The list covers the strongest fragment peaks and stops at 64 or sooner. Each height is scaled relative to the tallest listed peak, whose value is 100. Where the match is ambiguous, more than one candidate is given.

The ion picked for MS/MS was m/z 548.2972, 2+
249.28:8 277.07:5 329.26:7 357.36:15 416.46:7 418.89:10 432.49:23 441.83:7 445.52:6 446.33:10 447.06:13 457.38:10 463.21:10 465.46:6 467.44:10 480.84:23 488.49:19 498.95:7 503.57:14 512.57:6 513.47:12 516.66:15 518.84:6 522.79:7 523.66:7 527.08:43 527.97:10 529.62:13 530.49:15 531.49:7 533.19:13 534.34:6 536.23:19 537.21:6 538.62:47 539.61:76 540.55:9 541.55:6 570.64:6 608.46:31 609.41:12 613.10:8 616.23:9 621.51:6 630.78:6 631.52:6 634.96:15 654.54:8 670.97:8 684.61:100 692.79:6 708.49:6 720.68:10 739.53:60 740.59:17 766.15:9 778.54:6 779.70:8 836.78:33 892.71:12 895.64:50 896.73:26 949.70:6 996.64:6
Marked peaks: [(608.46, "y6+"), (739.53, "y7+"), (895.64, "y9+"), (996.64, "y10+"), (498.95, "y10++"), (357.36, "b4+"), (488.49, "b5+"), (892.71, "b9+"), (949.70, "b10+"), (446.33, "y4-H2O+"), (329.26, "a4+"), (539.61, "precursor-H2O++"), (609.41, "y6+ isotope"), (740.59, "y7+ isotope"), (896.73, "y9+ isotope")]
Call: VTGVMGSFLGK (99%)
Modified residues: none
Calculated monoisotopic mass: 1094.5794 Da
Error: +0.4 ppm
Explained intensity: 35%
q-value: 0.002
Order not fixed by the main ion series: G3-V4, G6-L9

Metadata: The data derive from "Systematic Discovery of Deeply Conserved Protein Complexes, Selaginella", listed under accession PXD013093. Species sampled: Selaginella moellendorffii. Recorded for this sample: run type: fraction series; material: green tissue; extract: native protein extract, size exclusion chromatography; fraction: SEC fraction 05. Protein digestion was performed with trypsin. Measurements were performed with Orbitrap Fusion Lumos as the instrument. Expect fragment mass errors of up to 0.5 m/z.